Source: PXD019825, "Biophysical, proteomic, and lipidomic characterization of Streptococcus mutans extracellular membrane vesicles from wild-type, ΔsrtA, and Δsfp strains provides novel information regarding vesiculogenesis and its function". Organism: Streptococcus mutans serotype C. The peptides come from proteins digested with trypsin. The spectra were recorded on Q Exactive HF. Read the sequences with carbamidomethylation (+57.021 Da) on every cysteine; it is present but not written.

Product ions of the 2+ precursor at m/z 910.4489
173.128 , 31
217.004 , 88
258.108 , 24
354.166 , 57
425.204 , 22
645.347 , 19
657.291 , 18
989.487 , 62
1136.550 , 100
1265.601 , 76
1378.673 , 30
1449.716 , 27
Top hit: QELALEFGATDIVEER
Certainty: 0.90
Modified residues: none
Molecular formula: C79H126N20O29
Matched intensity: 75%
Backbone bonds with an ion: 7 of 15
Species: Streptococcus mutans
Neutral mass: 1818.883 Da
Ion assignments:
173.128 , 31 unknown
217.004 , 88 unknown
258.108 , 24 b2+
354.166 , 57 b3-NH3+
425.204 , 22 b4-NH3+
645.347 , 19 y5+
657.291 , 18 unknown
989.487 , 62 y9+
1136.550 , 100 y10+
1265.601 , 76 y11+
1378.673 , 30 y12+
1449.716 , 27 y13+